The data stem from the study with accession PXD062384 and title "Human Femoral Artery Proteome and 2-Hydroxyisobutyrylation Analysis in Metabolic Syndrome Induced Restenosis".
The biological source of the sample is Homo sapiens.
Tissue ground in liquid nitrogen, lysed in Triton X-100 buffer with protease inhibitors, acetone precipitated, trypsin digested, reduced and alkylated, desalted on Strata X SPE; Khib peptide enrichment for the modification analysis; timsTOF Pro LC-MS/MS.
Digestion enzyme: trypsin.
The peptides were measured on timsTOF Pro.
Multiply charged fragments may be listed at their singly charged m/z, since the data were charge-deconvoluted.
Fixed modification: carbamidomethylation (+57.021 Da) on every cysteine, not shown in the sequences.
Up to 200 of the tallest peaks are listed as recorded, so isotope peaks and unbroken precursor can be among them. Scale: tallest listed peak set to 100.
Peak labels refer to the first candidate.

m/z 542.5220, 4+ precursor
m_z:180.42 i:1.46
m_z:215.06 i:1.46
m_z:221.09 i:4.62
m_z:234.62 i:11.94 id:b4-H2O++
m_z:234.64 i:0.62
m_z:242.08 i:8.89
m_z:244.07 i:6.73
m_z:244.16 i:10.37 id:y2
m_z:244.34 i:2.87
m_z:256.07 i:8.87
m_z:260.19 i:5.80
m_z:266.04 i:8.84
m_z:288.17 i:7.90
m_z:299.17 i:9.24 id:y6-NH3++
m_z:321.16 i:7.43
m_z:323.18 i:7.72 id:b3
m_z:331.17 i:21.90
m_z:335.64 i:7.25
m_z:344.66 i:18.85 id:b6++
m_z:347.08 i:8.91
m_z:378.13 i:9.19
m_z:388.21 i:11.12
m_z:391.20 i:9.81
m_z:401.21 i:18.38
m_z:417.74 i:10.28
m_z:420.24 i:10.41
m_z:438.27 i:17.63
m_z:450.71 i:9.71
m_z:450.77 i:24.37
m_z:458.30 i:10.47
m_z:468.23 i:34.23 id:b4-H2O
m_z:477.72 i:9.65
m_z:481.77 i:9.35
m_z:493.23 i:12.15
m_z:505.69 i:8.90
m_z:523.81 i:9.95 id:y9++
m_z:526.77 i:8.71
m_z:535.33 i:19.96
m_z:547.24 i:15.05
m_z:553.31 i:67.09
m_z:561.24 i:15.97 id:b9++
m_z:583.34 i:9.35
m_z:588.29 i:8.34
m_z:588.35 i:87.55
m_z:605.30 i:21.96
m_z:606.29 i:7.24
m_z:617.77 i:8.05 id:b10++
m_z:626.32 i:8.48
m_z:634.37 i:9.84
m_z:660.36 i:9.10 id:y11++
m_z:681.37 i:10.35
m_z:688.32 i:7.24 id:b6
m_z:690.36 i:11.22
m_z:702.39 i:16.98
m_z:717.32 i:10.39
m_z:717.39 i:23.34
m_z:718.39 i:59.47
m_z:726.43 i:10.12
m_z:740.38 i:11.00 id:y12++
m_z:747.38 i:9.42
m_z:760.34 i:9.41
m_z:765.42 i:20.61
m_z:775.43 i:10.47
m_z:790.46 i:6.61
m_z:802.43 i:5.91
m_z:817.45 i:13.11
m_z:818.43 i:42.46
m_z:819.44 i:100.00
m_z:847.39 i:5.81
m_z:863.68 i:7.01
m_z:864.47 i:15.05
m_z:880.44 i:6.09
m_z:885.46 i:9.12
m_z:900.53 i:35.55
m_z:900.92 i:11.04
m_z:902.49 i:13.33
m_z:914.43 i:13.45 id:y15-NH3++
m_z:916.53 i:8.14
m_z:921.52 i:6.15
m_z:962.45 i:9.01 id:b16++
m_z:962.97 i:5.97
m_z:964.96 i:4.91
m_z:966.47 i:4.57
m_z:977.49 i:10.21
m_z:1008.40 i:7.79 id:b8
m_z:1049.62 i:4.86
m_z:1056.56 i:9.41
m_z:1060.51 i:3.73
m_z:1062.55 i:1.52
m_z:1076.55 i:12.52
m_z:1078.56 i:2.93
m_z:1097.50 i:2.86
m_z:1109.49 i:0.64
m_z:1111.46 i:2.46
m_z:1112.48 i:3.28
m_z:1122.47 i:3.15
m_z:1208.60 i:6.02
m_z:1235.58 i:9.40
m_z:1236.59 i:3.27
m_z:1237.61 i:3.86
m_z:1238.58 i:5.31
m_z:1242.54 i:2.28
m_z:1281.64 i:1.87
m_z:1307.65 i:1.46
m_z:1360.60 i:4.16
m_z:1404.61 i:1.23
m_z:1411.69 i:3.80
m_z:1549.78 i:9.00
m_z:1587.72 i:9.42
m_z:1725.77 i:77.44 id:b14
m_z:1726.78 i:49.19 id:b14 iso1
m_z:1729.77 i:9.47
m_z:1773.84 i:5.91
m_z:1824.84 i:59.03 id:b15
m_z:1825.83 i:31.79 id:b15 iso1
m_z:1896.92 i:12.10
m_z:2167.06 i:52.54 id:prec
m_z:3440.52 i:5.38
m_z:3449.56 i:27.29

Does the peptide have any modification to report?
No, there is none to report.

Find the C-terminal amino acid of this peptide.
It is lysine (K).

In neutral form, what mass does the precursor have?
In daltons, 2166.059, from (m/z − 1.00728) × 4.

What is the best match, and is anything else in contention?
HGKYMACCLLYRGDVVPK (prob. 99%)

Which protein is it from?
Tubulin alpha-1A chain (TUBA1A, Q71U36), residues 309 to 326; number of other genes with the same peptide: 3.

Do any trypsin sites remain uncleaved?
Number missed: 2, directly after K3 and R12.